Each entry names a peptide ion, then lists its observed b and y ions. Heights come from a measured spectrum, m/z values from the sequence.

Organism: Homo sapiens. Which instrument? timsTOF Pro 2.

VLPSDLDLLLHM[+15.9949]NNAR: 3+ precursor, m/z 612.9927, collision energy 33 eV
379.672(6694) y6++
436.214(9829) y7++
474.242(10000) y4
621.277(3135) y5
682.368(5000) b12++
758.336(4153) y6
764.383(8223) y13++
812.909(5425) y14++
871.420(5762) y7
984.504(3645) y8
1097.588(5591) y9

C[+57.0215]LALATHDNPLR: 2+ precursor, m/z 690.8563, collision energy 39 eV
274.122(8428) b2
345.159(7002) b3
385.256(8931) y3
458.243(3286) b4
499.299(6216) y4
529.280(5571) b5
614.326(4500) y5
630.328(7002) b6
751.385(8359) y6
767.387(4214) b7
852.432(4285) y7
923.469(10000) y8
996.457(2500) b9
1036.553(5786) y9
1093.510(4358) b10
1107.591(3428) y10
1206.594(1786) b11

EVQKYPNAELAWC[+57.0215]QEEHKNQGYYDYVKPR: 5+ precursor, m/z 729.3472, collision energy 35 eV
357.177(6782) b3
470.748(7554) y7++
485.272(9648) b4
499.335(6226) y4
530.259(6436) b9++
622.320(7412) b11++
648.335(2378) b5
662.398(8882) y5
765.889(6016) y12++
777.425(10000) y6
795.375(7690) b13++
834.418(4614) y13++
859.431(6362) b7
940.489(5942) y7
963.461(6992) y15++
1027.490(1469) y16++
1059.510(2448) b9
1103.552(5454) y8
1107.505(3076) y17++
1160.573(2937) y9
1200.545(3428) y18++
1236.063(3496) y19++
1242.074(7554) b20++
1243.632(3567) b11
1402.675(7974) y11

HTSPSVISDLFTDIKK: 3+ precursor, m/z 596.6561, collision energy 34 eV
239.114(711) b2
275.208(1732) y2
326.146(701) b3
361.695(1093) b7++
376.221(2412) y6++
388.292(742) y3
423.199(660) b4
432.763(1536) y7++
490.277(1382) y8++
503.319(804) y4
510.231(1124) b5
519.267(938) b10++
533.793(474) y9++
590.335(1257) y10++
604.366(1742) y5
609.299(10000) b6
722.383(825) b7
731.911(1237) y13++
751.435(835) y6
757.380(732) b14++
809.415(794) b8
864.519(1475) y7
924.442(2020) b9
979.546(2196) y8
1037.526(938) b10
1066.578(660) y9
1179.662(196) y10
1278.730(196) y11

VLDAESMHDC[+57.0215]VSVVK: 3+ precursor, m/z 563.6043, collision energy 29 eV
328.187(1501) b3
345.250(1962) y3
399.224(1719) b4
432.282(2566) y4
472.237(2228) y8++
581.273(4795) y10++
629.266(1477) b11++
645.794(3657) y11++
681.313(3052) y12++
691.381(2324) y6
722.316(2761) b13++
738.827(10000) y13++
746.339(218) b7
795.369(4890) y14++
806.408(2058) y7
943.467(1526) y8
1074.507(1187) y9
1161.539(484) y10
1290.582(629) y11

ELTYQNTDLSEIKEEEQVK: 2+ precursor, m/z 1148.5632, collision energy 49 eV
503.282(10000) y4
635.304(10000) b5
761.368(5317) y6
889.463(7720) y7
965.421(7471) b8
1002.547(5063) y8
1218.621(1266) y10
1446.732(1140) y12

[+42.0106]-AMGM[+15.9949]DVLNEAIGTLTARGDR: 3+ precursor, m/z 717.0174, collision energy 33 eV
889.485(5183) y8
890.375(667) b8
924.468(10000) y17++
946.506(5555) y9
1059.591(7037) y10
1090.454(4073) b10